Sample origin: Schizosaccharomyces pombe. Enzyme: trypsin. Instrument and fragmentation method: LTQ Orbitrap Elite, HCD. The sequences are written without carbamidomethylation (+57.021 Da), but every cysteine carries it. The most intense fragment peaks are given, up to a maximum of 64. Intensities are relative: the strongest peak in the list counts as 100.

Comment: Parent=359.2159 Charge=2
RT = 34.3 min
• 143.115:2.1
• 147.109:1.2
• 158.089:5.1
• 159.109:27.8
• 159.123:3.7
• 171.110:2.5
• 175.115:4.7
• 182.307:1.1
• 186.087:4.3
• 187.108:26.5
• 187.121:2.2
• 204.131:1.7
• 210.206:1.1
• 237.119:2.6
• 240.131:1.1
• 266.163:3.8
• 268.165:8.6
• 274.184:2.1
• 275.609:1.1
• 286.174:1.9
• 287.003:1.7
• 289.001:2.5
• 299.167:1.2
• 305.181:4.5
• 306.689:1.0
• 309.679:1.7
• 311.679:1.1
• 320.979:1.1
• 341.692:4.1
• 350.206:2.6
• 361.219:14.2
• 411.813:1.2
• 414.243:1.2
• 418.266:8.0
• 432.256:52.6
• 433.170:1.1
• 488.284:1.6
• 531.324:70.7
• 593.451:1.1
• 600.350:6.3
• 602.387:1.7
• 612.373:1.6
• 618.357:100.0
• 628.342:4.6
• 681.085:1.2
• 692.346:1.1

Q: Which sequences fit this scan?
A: VSVASVR
Match confidence: confident
Other possibilities: nothing close

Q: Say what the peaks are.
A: b(2) = 187.11, y(5)(2+) = 266.16, b(3)-H2O = 268.17, y(2) = 274.18, b(3) = 286.17, y(6)(2+) = 309.68, prec-H2O(2+) = 350.21, y(3) = 361.22, y(4)-H2O = 414.24, y(4) = 432.26, y(5) = 531.32, y(6)-H2O = 600.35, y(6) = 618.36

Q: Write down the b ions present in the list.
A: b2 and b3.

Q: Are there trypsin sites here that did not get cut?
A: No missed sites.